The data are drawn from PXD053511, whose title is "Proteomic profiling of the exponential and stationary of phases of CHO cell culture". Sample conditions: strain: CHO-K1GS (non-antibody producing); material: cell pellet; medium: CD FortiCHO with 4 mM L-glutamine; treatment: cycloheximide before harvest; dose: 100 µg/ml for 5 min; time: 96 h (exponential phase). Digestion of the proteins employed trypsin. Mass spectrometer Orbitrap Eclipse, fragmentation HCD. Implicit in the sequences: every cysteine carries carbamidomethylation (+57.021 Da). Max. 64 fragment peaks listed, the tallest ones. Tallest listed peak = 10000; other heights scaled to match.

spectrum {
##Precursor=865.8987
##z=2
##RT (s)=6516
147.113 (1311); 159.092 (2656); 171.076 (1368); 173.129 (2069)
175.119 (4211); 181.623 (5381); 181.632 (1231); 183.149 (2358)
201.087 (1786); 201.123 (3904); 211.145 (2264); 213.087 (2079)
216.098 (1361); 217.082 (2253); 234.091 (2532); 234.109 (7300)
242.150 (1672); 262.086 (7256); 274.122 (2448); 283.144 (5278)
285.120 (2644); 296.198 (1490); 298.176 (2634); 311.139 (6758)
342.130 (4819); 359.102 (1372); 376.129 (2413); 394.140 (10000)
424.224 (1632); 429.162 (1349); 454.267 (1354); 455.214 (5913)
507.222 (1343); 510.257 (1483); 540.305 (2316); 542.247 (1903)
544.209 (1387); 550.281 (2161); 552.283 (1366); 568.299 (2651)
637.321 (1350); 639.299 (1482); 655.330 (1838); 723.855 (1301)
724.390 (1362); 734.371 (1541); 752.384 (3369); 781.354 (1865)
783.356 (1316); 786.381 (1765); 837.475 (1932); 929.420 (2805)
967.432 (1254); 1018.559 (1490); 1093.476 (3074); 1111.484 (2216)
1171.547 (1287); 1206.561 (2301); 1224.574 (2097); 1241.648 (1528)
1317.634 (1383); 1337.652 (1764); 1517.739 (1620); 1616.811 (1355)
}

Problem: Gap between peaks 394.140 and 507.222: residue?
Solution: The two peaks differ by 113.082; this matches leucine or isoleucine (L/I), residue mass 113.084.

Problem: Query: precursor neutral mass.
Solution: 1729.783 Da, calculated as (m/z − 1.00728) × 2.

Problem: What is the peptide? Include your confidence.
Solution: FYIQGGDWGSLICTN
Confidence: very high

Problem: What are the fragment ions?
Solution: 159.092 -> W immonium, 216.098 -> y2-H2O, 217.082 -> y2-NH3, 234.109 -> y2, 283.144 -> a2, 311.139 -> b2, 376.129 -> y3-H2O, 394.140 -> y3, 424.224 -> b3, 507.222 -> y4, 552.283 -> b4, 781.354 -> b7, 967.432 -> b8, 1093.476 -> b10-H2O, 1111.484 -> b10, 1206.561 -> b11-H2O, 1224.574 -> b11, 1337.652 -> b12

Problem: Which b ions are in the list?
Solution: b2, b3, b4, b7, b8, b10, b11 and b12.